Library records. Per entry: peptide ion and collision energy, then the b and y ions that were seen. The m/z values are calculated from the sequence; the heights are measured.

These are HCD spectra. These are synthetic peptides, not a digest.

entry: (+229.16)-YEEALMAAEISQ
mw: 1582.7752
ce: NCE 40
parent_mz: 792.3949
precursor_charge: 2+
MZ: [147.076, 234.108, 393.234, 522.276, 651.319, 722.356, 835.440, 966.480, 1037.517, 1108.555, 1237.597]
y: [22, 28, 5, 9, 22, 65, 100, 27, 17, 11, 6]
ion: ["y1", "y2", "b1", "b2", "b3", "b4", "b5", "b6", "b7", "b8", "b9"]

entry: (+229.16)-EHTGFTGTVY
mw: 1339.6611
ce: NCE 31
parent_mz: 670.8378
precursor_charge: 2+
MZ: [182.081, 281.150, 359.213, 401.208, 451.732, 480.243, 496.272, 580.301, 597.319, 654.341, 801.409, 902.457, 959.478, 1060.526]
y: [42, 26, 11, 74, 63, 100, 42, 16, 42, 84, 63, 16, 26, 26]
ion: ["y1", "y2", "b1", "b5^2", "b6^2", "b7^2", "b2", "b9^2", "b3", "b4", "b5", "b6", "b7", "b8"]

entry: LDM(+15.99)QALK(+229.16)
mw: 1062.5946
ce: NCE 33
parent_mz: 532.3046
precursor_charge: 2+
MZ: [229.118, 344.731, 376.154, 376.276, 418.249, 475.763, 489.360, 504.212, 560.397, 575.249, 688.333, 688.456, 835.491, 950.518]
y: [7, 1, 17, 82, 17, 3, 100, 7, 78, 10, 1, 34, 2, 1]
ion: ["b2", "y4^2", "b3", "y1", "y5^2", "y6^2", "y2", "b4", "y3", "b5", "b6", "y4", "y5", "y6"]

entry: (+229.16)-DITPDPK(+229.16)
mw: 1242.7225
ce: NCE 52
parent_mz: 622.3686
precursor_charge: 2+
MZ: [345.197, 376.276, 458.281, 473.328, 559.329, 771.409]
y: [100, 17, 14, 46, 5, 2]
ion: ["b1", "y1", "b2", "y2", "b3", "b5"]

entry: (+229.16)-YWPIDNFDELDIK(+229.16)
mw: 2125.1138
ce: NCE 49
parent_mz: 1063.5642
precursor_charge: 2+
MZ: [376.276, 393.234, 489.360, 579.313, 604.387, 676.366, 717.471, 789.450, 846.513, 904.477, 1018.520]
y: [32, 100, 29, 22, 5, 2, 3, 2, 2, 4, 1]
ion: ["y1", "b1", "y2", "b2", "y3", "b3", "y4", "b4", "y5", "b5", "b6"]

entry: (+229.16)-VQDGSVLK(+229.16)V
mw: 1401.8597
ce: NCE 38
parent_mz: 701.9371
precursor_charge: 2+
MZ: [329.239, 457.297, 475.344, 572.324, 588.428, 629.346, 643.398, 687.497, 716.378, 774.529, 815.446, 831.550, 928.530, 946.577, 1074.636]
y: [66, 28, 33, 100, 32, 5, 34, 9, 24, 6, 24, 63, 20, 19, 26]
ion: ["b1", "b2", "y2", "b3", "y3", "b4", "b8^2", "y4", "b5", "y5", "b6", "y6", "b7", "y7", "y8"]

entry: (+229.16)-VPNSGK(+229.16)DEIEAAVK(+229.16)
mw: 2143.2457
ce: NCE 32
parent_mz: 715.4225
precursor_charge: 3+
MZ: [329.239, 376.276, 475.344, 521.326, 540.334, 546.381, 578.840, 617.418, 643.361, 699.903, 746.461, 759.451, 764.425, 799.943, 802.967, 835.462, 859.545, 859.988, 884.996, 908.514, 988.588, 1103.615]
y: [43, 11, 6, 2, 1, 6, 16, 10, 11, 7, 7, 3, 10, 6, 4, 9, 4, 3, 6, 100, 7, 1]
ion: ["b1", "y1", "y2", "b6^2", "b3", "y3", "b7^2", "y4", "b8^2", "b9^2", "y5", "y10^2", "b10^2", "b11^2", "y11^2", "b12^2", "y6", "y12^2", "b13^2", "y13^2", "y7", "y8"]

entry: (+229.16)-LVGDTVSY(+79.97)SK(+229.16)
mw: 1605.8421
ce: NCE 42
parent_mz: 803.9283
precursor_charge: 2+
MZ: [343.254, 376.276, 442.323, 463.308, 499.344, 614.371, 706.337, 715.419, 793.369, 814.487, 892.438, 901.519, 993.486, 1108.512, 1144.549, 1165.534, 1231.581]
y: [100, 29, 39, 30, 11, 65, 10, 22, 23, 12, 6, 8, 13, 2, 2, 7, 2]
ion: ["b1", "y1", "b2", "y2", "b3", "b4", "y3", "b5", "y4", "b6", "y5", "b7", "y6", "y7", "b8", "y8", "b9"]

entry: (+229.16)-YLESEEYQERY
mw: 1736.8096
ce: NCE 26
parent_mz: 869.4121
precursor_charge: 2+
MZ: [182.081, 338.182, 393.234, 467.225, 506.318, 595.283, 635.360, 722.392, 758.347, 778.875, 851.435, 887.389, 980.477, 1016.432, 1103.464, 1143.541, 1232.507, 1271.599, 1345.591, 1400.642]
y: [5, 39, 63, 8, 37, 9, 69, 17, 62, 100, 64, 47, 99, 11, 62, 36, 44, 27, 69, 37]
ion: ["y1", "y2", "b1", "y3", "b2", "y4", "b3", "b4", "y5", "b10^2", "b5", "y6", "b6", "y7", "y8", "b7", "y9", "b8", "y10", "b9"]